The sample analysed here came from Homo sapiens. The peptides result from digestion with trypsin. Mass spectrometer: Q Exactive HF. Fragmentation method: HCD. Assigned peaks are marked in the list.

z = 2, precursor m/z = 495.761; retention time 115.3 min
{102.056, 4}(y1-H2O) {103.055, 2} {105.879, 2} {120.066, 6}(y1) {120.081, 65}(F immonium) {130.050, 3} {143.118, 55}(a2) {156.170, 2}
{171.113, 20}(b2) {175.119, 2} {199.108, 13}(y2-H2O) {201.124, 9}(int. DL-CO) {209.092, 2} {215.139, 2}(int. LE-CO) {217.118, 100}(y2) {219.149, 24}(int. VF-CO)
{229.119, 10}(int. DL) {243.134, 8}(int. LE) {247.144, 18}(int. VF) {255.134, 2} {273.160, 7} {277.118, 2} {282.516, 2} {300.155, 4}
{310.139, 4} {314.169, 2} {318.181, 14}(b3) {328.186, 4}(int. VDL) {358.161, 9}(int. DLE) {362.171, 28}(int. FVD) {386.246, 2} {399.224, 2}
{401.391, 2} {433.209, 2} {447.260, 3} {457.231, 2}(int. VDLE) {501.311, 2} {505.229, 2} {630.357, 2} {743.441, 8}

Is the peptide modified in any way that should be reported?
No, nothing to report.

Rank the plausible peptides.
AVFVDLEPT - 95%

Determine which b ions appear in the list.
b2 and b3.